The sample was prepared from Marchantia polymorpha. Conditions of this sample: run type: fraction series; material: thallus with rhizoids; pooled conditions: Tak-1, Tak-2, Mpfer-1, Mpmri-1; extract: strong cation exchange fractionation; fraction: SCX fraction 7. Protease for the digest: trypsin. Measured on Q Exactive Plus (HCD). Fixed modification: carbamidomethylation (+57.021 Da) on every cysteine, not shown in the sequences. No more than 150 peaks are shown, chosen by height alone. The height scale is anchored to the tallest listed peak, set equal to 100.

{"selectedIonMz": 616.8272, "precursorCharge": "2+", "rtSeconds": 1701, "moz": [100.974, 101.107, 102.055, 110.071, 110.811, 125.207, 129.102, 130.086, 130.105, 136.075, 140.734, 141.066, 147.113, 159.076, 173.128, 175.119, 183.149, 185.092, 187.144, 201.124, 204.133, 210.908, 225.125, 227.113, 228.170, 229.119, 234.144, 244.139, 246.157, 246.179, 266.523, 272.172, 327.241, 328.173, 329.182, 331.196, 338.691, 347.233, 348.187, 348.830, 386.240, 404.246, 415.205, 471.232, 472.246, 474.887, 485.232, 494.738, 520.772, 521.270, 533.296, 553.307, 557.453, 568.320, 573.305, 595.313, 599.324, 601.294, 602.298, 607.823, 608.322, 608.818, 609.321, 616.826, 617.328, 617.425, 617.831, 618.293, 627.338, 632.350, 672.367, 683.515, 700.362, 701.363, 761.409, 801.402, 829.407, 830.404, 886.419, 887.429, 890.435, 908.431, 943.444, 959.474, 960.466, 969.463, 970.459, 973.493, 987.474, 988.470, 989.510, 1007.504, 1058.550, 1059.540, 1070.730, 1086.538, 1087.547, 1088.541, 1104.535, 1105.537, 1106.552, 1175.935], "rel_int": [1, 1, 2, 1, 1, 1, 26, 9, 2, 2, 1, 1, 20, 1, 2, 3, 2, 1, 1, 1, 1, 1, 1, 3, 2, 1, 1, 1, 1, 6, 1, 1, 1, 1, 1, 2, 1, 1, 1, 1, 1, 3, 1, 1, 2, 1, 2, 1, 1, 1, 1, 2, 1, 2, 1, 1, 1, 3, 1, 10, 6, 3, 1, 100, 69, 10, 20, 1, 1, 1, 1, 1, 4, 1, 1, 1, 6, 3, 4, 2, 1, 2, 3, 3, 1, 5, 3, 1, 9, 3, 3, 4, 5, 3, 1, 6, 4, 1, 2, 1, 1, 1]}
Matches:
  SRVEEVEGTVK - 99%
Mods: none; Formula: C51H89N15O20; Explained intensity: 83%; Cleavages seen: 10 of 10; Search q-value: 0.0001; Organism: Marchantia polymorpha; Neutral mass: 1231.640 Da; Order not shown by the fragments: none
Peaks accounted for:
m/z 101.11: K immonium
m/z 102.06: E immonium
m/z 129.10: y1-H2O
m/z 130.09: y1-NH3
m/z 130.11: y1-H2O iso1
m/z 141.07: int GT-H2O
m/z 147.11: y1
m/z 159.08: int GT
m/z 173.13: int TV-CO
m/z 201.12: int TV
m/z 227.11: b2-NH3
m/z 228.17: y2-H2O
m/z 229.12: int VE
m/z 244.14: b2
m/z 246.18: y2
m/z 347.23: y3
m/z 386.24: y4-H2O
m/z 404.25: y4
m/z 415.21: b7++
m/z 472.25: b4
m/z 485.23: b9-H2O++
m/z 533.30: y5
m/z 573.31: y10++
m/z 601.29: b5
m/z 602.30: b5 iso1
m/z 607.82: precursor-H2O++
m/z 608.32: precursor-H2O++ iso1
m/z 616.83: precursor++
m/z 617.33: precursor++ iso1
m/z 617.83: precursor++ iso2
m/z 632.35: y6
m/z 672.37: a6
m/z 700.36: b6
m/z 701.36: b6 iso1
m/z 761.41: y7
m/z 801.40: a7
m/z 829.41: b7
m/z 830.40: b7 iso1
m/z 886.42: b8
m/z 887.43: b8 iso1
m/z 890.44: y8
m/z 959.47: a9
m/z 969.46: b9-H2O
m/z 970.46: b9-H2O iso1
m/z 987.47: b9
m/z 988.47: b9 iso1
m/z 989.51: y9
m/z 1058.55: a10
m/z 1086.54: b10
m/z 1087.55: b10 iso1
m/z 1088.54: b10 iso2